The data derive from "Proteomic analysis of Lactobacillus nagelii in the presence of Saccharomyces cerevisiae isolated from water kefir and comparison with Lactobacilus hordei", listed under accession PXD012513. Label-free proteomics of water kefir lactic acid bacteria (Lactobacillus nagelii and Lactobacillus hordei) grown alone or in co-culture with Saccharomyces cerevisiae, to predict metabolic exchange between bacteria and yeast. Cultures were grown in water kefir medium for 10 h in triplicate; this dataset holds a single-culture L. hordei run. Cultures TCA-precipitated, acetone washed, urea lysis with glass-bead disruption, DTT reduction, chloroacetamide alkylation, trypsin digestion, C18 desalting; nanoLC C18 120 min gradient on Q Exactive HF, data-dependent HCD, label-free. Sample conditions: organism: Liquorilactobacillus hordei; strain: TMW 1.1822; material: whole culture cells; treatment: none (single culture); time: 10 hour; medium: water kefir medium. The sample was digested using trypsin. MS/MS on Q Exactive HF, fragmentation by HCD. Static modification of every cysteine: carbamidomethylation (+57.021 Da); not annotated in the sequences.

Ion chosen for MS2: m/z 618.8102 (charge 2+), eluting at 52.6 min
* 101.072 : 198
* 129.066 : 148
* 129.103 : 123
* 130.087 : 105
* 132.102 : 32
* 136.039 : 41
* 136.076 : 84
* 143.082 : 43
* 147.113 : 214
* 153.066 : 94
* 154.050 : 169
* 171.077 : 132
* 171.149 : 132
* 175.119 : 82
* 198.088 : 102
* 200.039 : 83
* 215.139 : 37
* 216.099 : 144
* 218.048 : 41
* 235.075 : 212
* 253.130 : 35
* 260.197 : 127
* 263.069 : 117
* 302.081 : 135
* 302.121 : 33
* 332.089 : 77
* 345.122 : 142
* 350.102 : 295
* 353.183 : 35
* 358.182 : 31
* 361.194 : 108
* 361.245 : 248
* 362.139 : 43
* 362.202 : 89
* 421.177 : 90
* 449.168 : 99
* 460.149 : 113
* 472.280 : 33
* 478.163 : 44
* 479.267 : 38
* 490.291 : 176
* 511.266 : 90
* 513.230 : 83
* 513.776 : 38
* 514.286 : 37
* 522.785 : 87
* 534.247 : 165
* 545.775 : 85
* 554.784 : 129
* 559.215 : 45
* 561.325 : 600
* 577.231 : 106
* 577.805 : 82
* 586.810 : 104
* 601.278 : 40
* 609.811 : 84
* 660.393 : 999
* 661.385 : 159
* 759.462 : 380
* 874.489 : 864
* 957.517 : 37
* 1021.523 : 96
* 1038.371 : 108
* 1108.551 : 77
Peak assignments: y(1) +K = 147.113 | y(2) +I = 260.197 | y(3) +T = 361.245 | y(4) +E = 490.291 | y(5) +A = 561.325 | y(6) +V = 660.393 | y(7) +V = 759.462 | y(8) +D = 874.489 | y(9) +M[+15.9949] = 1021.523 | y(9)++ = 511.266 | y(10) +S = 1108.551 | y(10)++ = 554.784 | b(2) +GA = 129.066 | b(3) +S = 216.099 | b(5) +M[+15.9949]D = 478.163 | b(6) +V = 577.231 | y(1)-H2O = 129.103 | y(1)-NH3 = 130.087 | y(4)-H2O = 472.280 | y(9)-CH4SO++ = 479.267 | y(10)-CH4SO++ = 522.785 | y(10)-H2O++ = 545.775 | b(3)-H2O = 198.088 | b(4)-H2O = 345.122 | b(5)-H2O = 460.149 | b(6)-CH4SO = 513.230 | b(6)-H2O = 559.215 | a(2) = 101.072 | prec-CH4SO++ = 586.810 | prec-H2O++ = 609.811 | internal TI = 215.139 | internal SM[+15.9949] = 235.075 | internal M[+15.9949]D = 263.069 | internal SM[+15.9949]D-H2O = 332.089 | internal SM[+15.9949]D = 350.102 | internal M[+15.9949]DV = 362.139 | internal SM[+15.9949]DV = 449.168
Best candidate: GASM[+15.9949]DVVAETIK
Chance of being right: 99%
Next best: none
Mods: oxidation on M4; Molecular formula: C51H89N13O20S; Calculated monoisotopic mass: 1235.6068 Da; Mass error: -0.7 ppm; Share of listed intensity explained: 76%; Backbone bonds with an ion: 10 of 11; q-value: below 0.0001; Source protein: UPF0210 protein BSQ49_00315 (BSQ49_00315, A0A3Q8CKZ9); Location: 228-239; Species: Liquorilactobacillus hordei; Measured neutral mass: 1235.606 Da; Residues whose order the peaks leave open: G1-A2